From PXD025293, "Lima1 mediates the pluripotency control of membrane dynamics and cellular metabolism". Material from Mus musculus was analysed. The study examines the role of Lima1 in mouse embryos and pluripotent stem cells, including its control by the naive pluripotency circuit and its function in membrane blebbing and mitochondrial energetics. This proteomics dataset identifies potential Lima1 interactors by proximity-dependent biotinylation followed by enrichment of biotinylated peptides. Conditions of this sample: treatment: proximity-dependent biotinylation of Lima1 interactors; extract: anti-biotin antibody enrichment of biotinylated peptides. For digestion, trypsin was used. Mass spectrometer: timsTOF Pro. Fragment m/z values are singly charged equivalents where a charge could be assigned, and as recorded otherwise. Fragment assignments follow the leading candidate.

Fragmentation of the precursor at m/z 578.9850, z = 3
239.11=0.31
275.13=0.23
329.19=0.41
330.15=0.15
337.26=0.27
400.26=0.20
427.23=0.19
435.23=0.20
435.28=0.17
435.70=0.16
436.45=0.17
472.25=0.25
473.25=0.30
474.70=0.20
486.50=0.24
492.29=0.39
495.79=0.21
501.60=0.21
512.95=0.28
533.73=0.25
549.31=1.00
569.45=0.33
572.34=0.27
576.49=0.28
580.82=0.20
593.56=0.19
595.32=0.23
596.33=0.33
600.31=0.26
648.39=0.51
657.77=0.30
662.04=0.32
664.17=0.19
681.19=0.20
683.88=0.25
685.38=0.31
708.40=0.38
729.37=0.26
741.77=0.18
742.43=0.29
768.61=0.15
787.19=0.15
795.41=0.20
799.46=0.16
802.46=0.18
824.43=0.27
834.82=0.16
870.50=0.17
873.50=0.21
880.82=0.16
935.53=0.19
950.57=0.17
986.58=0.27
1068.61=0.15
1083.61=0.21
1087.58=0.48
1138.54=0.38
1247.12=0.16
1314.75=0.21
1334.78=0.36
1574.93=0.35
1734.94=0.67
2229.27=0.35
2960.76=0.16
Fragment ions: 435.28 y3; 492.29 y4; 549.31 y5; 648.39 y6; 795.41 y7; 512.95 y14³⁺; 435.23 b4; 685.38 b6; 1087.58 b10; 802.46 y8-CH4SO; 873.50 y9-CH4SO; 986.58 y10-CH4SO; 1734.94 precursor
Candidate peptides: {"PTHVIHLAAM[Oxidation]VGGLFR": "very likely"}
Formula: C79H127N23O19S | Theoretical neutral mass: 1733.9399 Da | Matched intensity: 29% | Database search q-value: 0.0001 | Source protein: GDP-L-fucose synthase (Gfus, P23591) | Protein positions: 63-78 | Protein's organism: Mus musculus | Precursor neutral mass: 1733.933 Da | Termini: one end was not made by the enzyme | Residues whose order the peaks leave open: P1-T2, H3-V4, I5-H6, L7-A9, L14-R16